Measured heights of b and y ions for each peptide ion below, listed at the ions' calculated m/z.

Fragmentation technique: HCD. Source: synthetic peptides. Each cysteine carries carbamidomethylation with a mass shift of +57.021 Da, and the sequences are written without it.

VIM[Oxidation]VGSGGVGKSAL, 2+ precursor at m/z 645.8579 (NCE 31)
[360.195,100] (b3); [832.452,49] (y10); [213.160,35] (b2); [931.521,29] (y11); [475.287,24] (y5);
[1078.556,19] (y12); [688.399,14] (y8); [775.431,14] (y9); [539.782,12] (y12++); [459.264,9] (b4);
[418.266,7] (y4); [631.377,7] (y7); [132.102,6] (y1); [203.139,6] (y2); [516.285,5] (b5);
[596.324,5] (y13++); [290.171,4] (y3); [544.792,4] (b12++); [574.356,4] (y6); [717.360,3] (b8);
[816.428,3] (b9); [603.317,2] (b6); [1088.577,2] (b12); [501.276,1] (b11++); [580.311,1] (b13++);
[873.450,1] (b10); [1159.614,1] (b13)

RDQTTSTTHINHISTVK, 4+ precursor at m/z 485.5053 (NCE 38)
[272.135,100] (b2); [400.194,81] (b3); [434.261,65] (y4); [147.113,59] (y1); [501.242,55] (b4);
[246.181,32] (y2); [628.305,28] (b11++); [798.447,25] (y7); [524.799,22] (y9++); [514.741,20] (b9++);
[547.345,20] (y5); [911.531,20] (y8); [891.417,18] (b8); [602.289,16] (b5); [696.834,16] (b12++);
[347.229,12] (y3); [575.322,12] (y10++); [684.404,11] (y6); [689.321,10] (b6); [669.362,9] (y12++);
[571.283,8] (b10++); [200.601,7] (b3++); [790.369,6] (b7); [1048.590,6] (y9); [1028.476,4] (b9);
[251.124,2] (b4++); [342.706,2] (y6++); [383.884,2] (y10+++); [464.892,2] (b12+++); [625.846,2] (y11++);
[1255.603,2] (b11); [350.201,1] (y9+++)

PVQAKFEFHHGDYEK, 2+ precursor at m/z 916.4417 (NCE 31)
[325.187,100] (b3); [1308.564,71] (y10); [748.326,60] (y6); [611.267,49] (y5); [396.224,44] (b4);
[197.128,39] (b2); [439.219,38] (y3); [1507.696,35] (y12); [1032.453,33] (y8); [885.385,31] (y7);
[1436.659,31] (y11); [1161.496,30] (y9); [843.389,26] (b14++); [524.319,25] (b5); [818.381,25] (y13++);
[1084.557,24] (b9); [800.430,19] (b7); [867.915,18] (y14++); [947.499,16] (b8); [1393.665,15] (b12);
[671.388,14] (b6); [697.336,14] (b12++); [1221.616,14] (b10); [778.868,13] (b13++); [147.113,12] (y1);
[754.352,10] (y12++); [1635.755,8] (y13); [276.155,7] (y2); [554.246,6] (y4); [718.833,6] (y11++)

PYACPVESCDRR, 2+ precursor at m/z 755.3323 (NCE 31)
[331.220,100] (y2); [175.119,48] (y1); [332.160,45] (b3); [261.123,42] (b2); [492.191,34] (b4);
[625.274,29] (y10++); [1179.445,29] (b10); [509.740,20] (y8++); [706.806,20] (y11++); [693.310,18] (y5);
[589.756,17] (y9++); [1018.473,15] (y8); [817.355,14] (b7); [1335.546,9] (b11); [589.244,6] (b5);
[446.247,4] (y3); [904.387,4] (b8); [1178.504,4] (y9); [822.352,2] (y6); [921.421,2] (y7);
[1249.541,2] (y10)

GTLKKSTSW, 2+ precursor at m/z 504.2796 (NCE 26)
[205.097,100] (y1); [425.245,97] (y7++); [736.399,84] (y6); [803.462,81] (b8); [292.129,61] (y2);
[608.304,59] (y5); [849.483,46] (y7); [716.430,33] (b7); [159.076,29] (b2); [475.769,27] (y8++);
[402.235,26] (b8++); [528.350,17] (b5); [615.382,11] (b6); [400.255,7] (b4); [368.703,6] (y6++);
[272.160,5] (b3)

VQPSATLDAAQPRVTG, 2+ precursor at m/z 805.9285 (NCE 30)
[1383.723,100] (y14); [692.365,97] (y14++); [228.134,60] (b2); [529.309,57] (y5); [914.469,50] (y9);
[799.442,35] (y8); [1027.553,26] (y10); [1128.601,26] (y11); [728.405,25] (y7); [657.368,19] (y6);
[1199.638,17] (y12); [1286.670,14] (y13); [483.256,2] (b5); [584.304,2] (b6); [697.388,2] (b7);
[1082.548,2] (b11); [432.257,1] (y4); [756.394,1] (y15++); [954.489,1] (b10)

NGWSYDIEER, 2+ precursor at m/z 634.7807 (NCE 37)
[911.411,100] (y7); [546.288,51] (y4); [175.119,38] (y1); [304.162,33] (y2); [824.378,33] (y6);
[661.315,32] (y5); [358.151,26] (b3); [172.072,15] (b2); [433.204,12] (y3); [1097.490,6] (y8)

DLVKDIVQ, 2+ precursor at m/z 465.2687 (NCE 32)
[147.076,100] (y1); [571.309,45] (b5); [684.393,42] (b6); [456.282,40] (b4); [229.118,36] (b2);
[407.755,25] (y7++); [701.419,20] (y6); [328.187,15] (b3); [602.351,14] (y5); [246.145,10] (y2);
[783.461,7] (b7)